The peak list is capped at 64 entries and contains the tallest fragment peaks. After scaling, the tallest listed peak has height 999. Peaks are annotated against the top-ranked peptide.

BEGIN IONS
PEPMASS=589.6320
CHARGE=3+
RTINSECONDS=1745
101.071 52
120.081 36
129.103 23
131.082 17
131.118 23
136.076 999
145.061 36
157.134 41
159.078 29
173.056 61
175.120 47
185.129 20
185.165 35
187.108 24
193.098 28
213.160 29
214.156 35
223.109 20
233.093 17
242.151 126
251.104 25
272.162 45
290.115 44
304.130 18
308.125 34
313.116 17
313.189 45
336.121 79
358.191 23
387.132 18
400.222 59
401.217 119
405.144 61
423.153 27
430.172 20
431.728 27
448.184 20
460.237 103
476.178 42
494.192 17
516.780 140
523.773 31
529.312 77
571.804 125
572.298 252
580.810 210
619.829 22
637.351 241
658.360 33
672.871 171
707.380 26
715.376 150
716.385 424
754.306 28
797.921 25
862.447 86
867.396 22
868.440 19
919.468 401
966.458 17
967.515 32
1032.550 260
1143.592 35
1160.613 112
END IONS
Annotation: 136.076 imm. Y; 716.385 y13^2; 919.468 y8; 1032.550 y9; 572.298 y10-NH3^2; 637.351 y11^2; 580.810 y10^2; 672.871 y12^2; 715.376 y6; 516.780 y9^2; 242.151 int(IQ); 571.804 y10-H2O^2; 401.217 y3; 1160.613 y10; 460.237 y8^2; 862.447 y7; 336.121 b3; 529.312 y4; 405.144 b4-H2O; 173.056 b2; 400.222 int(SAIQ); 101.071 imm. Q; 175.120 y1; 313.189 int(AIQ); 272.162 int(SAI); 476.178 b5-H2O; 157.134 int(AI-CO); 145.061 a2; 120.081 imm. F; 1143.592 y10-NH3; 214.156 int(IQ-CO); 308.125 a3; 658.360 y5; 159.078 int(SA); 431.728 y7^2; 423.153 b4; 707.380 y13-H2O^2; 797.921 y14^2; 251.104 int(YS); 358.191 y6^2; 223.109 int(YS-CO); 185.129 int(AI); 494.192 b5; 233.093 int(YS-H2O); 131.082 int(SA-CO)
First choice: DGYSAIQLGFGEKPER
Est. probability: 99%
Not ruled out: nothing close
Formula: C78H119N21O26
Precursor mass error: +6.0 ppm
Cleavages seen: 13 of 15
Protein match: Large ribosomal subunit protein uL3 (rplC, A0A1M6G7L0)
Location: 44-59

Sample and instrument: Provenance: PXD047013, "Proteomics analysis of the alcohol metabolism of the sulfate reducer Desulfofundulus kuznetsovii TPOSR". Species: Desulfofundulus sp. TPOSR. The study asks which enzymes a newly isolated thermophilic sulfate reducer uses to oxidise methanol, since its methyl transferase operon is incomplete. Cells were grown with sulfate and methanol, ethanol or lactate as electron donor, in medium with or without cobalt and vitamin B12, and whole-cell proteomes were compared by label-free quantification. Sample details: strain: TPOSR (DSM 110707); genome: GCF_011393055.1; material: cells; treatment: lactate (20 mM) as electron donor; time: mid-exponential phase. Enzymatic digestion was performed using trypsin. Instrument: Orbitrap Exploris 480; fragmentation: HCD.